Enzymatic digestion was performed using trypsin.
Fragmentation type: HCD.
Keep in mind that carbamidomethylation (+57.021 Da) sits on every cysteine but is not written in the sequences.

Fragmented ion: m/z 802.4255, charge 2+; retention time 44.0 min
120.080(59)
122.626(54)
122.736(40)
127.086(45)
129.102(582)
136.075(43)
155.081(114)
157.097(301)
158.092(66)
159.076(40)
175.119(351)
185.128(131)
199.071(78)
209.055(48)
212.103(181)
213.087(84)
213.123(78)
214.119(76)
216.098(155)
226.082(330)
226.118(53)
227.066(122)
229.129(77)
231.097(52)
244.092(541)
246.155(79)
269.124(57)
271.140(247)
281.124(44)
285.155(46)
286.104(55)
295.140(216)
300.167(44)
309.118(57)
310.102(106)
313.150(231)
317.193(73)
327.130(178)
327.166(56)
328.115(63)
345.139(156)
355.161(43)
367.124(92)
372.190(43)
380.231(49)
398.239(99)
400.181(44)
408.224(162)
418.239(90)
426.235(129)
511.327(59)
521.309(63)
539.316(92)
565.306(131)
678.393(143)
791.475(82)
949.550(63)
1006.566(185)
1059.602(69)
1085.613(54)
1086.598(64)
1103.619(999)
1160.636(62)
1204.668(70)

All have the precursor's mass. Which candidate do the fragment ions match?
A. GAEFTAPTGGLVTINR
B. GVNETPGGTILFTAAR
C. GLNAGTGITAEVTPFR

Choose B, GVNETPGGTILFTAAR.

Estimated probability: 99%
Assignments:
mz,ion
120.080,Imm-F
127.086,int. PG-CO
129.102,a2
155.081,int. PG
157.097,b2
158.092,y1-NH3
159.076,int. GT
175.119,y1
212.103,int. PGG
213.087,int. ET-H2O
214.119,int. VN
216.098,int. GGT
226.082,int. NE-H2O
229.129,y2-NH3
231.097,int. ET
244.092,int. NE
246.155,y2
271.140,b3
300.167,y3-NH3
313.150,int. TPGG
317.193,y3
327.130,int. NET-H2O
345.139,int. NET
372.190,a4
400.181,b4
418.239,y4
426.235,int. PGGTI
539.316,int. PGGTIL
565.306,y5
678.393,y6
791.475,y7
949.550,y9
1006.566,y10
1085.613,y11-H2O
1086.598,y11-NH3
1103.619,y11
1204.668,y12